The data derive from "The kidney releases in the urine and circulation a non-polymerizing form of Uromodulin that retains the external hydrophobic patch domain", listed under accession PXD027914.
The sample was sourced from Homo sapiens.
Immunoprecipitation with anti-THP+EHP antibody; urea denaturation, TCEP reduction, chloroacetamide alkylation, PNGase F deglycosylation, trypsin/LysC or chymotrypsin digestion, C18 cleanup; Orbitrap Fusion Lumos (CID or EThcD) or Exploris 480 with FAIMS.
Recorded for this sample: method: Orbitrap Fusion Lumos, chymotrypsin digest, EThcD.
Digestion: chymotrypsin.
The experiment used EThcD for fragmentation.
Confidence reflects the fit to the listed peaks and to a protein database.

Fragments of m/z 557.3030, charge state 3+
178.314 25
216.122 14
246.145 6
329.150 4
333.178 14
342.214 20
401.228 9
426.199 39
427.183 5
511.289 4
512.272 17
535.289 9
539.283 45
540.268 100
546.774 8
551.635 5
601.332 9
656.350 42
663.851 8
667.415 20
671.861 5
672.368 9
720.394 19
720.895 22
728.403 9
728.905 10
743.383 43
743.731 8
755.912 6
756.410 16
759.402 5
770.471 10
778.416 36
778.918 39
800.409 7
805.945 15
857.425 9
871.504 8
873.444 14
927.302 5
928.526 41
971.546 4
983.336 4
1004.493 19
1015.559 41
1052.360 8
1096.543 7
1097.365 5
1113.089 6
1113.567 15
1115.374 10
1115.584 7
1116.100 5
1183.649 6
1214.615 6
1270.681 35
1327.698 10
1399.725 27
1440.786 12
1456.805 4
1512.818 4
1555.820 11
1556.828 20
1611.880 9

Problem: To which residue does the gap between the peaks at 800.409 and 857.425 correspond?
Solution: The gap equals 57.016 and corresponds to glycine (G), which has a residue mass of 57.021.

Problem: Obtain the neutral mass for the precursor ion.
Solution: 1668.887 Da = 3 × (m/z − 1.00728).

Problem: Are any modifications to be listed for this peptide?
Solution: No, none to report.

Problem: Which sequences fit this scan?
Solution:
  VDLKPPFGGSAPSERL (99%)

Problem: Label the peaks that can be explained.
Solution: 601.332: y5+ | 672.368: y6+ | 759.402: y7+ | 873.444: y9+ | 1214.615: y12+ | 671.861: y13++ | 728.403: y14++ | 401.228: z3+ | 656.350: z6+ | 743.383: z7+ | 800.409: z8+ | 857.425: z9+ | 1004.493: z10+ | 663.851: z13++ | 720.394: z14++ | 535.289: b11++ | 667.415: c6+ | 871.504: c8+ | 928.526: c9+ | 1015.559: c10+ | 1183.649: c12+ | 1270.681: c13+ | 1399.725: c14+ | 1555.820: c15+ | 778.416: c15++ | 1327.698: z13+H+ | 1440.786: z14+H+ | 720.895: z14++ isotope | 728.905: y14++ isotope | 778.918: c15++ isotope